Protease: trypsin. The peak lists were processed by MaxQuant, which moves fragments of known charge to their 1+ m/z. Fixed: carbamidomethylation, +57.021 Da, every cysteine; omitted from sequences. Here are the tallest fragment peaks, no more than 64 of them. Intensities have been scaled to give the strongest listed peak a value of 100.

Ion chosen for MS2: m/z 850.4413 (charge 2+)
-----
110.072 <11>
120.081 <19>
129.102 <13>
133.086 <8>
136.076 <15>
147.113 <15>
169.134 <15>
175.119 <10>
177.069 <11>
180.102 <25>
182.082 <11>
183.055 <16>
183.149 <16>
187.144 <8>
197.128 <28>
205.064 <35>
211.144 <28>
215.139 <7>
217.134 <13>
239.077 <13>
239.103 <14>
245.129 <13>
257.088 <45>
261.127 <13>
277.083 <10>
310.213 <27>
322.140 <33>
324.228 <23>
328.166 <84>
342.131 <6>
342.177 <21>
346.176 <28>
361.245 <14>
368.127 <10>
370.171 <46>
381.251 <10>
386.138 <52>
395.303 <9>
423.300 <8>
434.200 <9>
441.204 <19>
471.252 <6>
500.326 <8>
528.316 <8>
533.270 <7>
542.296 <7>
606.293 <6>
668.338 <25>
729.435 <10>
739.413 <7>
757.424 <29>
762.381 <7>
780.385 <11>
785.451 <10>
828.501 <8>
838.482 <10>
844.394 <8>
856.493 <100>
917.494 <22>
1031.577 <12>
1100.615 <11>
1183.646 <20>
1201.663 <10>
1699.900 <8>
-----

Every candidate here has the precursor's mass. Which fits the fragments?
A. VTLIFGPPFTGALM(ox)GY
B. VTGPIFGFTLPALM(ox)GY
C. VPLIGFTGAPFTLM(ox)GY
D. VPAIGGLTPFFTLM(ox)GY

Which one? C, VPLIGFTGAPFTLM(ox)GY. The counts of b and y ions that match are 4 for A, 5 for B, 11 for C and 7 for D.

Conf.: 0.99
Marked peaks: 120.08 = F immonium, 136.08 = Y immonium, 169.13 = a2, 182.08 = y1, 197.13 = b2, 239.10 = y2, 310.21 = b3, 322.14 = y3-CH4SO, 324.23 = int. PLI, 328.17 = int. PFT-H2O, 346.18 = int. PFT, 368.13 = y3-H2O, 381.25 = int. PLIG, 386.14 = y3, 395.30 = a4, 423.30 = b4, 528.32 = int. PLIGF, 606.29 = int. PFTLM(ox), 785.45 = b8, 828.50 = a9, 838.48 = b9-H2O, 844.39 = y7, 856.49 = b9, 1100.62 = b11, 1183.65 = b12-H2O, 1201.66 = b12